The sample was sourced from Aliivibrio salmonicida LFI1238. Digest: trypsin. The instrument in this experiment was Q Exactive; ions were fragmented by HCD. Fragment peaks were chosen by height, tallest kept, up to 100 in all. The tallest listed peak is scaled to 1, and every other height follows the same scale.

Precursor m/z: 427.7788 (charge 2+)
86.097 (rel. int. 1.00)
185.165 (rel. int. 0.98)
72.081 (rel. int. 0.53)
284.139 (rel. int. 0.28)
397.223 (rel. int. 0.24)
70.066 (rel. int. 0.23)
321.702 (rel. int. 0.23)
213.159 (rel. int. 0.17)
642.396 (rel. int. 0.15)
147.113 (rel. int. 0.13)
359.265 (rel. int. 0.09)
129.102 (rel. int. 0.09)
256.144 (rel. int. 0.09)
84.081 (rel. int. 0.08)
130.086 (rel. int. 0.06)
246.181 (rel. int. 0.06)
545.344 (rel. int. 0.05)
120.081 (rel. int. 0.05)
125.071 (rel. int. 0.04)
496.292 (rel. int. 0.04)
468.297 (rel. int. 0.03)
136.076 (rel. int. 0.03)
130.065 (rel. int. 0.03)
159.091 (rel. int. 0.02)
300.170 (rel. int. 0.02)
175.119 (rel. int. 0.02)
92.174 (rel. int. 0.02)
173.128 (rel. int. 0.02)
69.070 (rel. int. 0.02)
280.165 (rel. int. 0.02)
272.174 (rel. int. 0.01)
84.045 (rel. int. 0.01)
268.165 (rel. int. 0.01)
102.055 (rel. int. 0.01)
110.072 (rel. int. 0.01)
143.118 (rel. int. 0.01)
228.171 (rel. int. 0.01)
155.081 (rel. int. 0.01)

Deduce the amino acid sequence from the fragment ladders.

Converting the precursor at m/z 427.7788 (2+) to neutral mass gives 853.543 Da.

From a start of water plus a proton (19.018), the y ions read from the C-terminal end:
y1 147.113: +128.095 = K
y2 246.181: +99.068 = V
y3 359.265: +113.084 = L/I
y4 545.344: +186.079 = W
y5 642.396: +97.052 = P
Gap between the last y ion and the whole peptide (MH+): 212.15 = a gap that may be L/I + V (this step gives no order)

We read the b series from the N-terminus, starting from a proton (1.007):
b2 213.159: +212.152 = a gap that may be L/I + V (this step gives no order)
b4 496.292: +283.133 = a gap that may be P + W (this step gives no order)
MH+ - H2O - last b ion: 340.25 = residues left unassigned

Reading, N- to C-terminus: (212.152 Da)PWLVK (unresolved stretches are given as masses). L stands for leucine or isoleucine, which have the same mass.

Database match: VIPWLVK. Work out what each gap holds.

212.152: VI, 212.152 by calculation
Whole peptide: calculated 853.543 Da, measured 853.543.

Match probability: 98%
Explained peaks: {"70.066": "P immonium", "72.081": "V immonium", "84.081": "K-NH3 immonium", "86.097": "L/I immonium", "129.102": "y1-H2O", "130.086": "y1-NH3", "147.113": "y1", "159.091": "W immonium", "185.165": "a2", "213.159": "b2", "228.171": "y2-H2O", "246.181": "y2", "256.144": "internal PW-CO", "272.174": "internal WL-CO", "284.139": "internal PW", "300.170": "internal WL", "321.702": "y5++", "359.265": "y3", "397.223": "internal IPW", "468.297": "a4", "496.292": "b4", "545.344": "y4", "642.396": "y5"}